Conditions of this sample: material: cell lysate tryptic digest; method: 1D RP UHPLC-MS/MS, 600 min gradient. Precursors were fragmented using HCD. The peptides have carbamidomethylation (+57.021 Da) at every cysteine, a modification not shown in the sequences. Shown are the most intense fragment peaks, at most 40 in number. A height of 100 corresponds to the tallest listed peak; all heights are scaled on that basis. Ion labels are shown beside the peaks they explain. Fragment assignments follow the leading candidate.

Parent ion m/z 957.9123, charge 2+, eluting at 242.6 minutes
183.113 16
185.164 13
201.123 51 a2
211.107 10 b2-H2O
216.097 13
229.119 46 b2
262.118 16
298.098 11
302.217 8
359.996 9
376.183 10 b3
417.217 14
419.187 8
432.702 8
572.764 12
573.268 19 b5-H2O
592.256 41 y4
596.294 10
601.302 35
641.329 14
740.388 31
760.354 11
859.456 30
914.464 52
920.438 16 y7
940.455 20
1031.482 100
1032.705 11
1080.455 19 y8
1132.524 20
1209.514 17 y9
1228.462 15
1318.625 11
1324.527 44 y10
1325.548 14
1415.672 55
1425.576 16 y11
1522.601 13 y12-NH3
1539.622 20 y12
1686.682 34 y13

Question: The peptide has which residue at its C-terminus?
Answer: It is tyrosine (Y).

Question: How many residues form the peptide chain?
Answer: Residue count: 15.

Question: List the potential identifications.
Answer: EVFNTDECSIQHCLY
Assignment confidence: confident, 99%
Could also be: none in contention

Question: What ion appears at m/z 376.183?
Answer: Peak at m/z 376.183, assigned b3: the first 3 residues (EVF), charge 1+.

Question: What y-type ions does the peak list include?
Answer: y4, y7, y8, y9, y10, y11, y12 and y13.

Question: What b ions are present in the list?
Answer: b2 and b3.

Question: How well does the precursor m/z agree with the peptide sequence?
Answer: The deviation from the calculated m/z of 957.9035 is +9.2 ppm.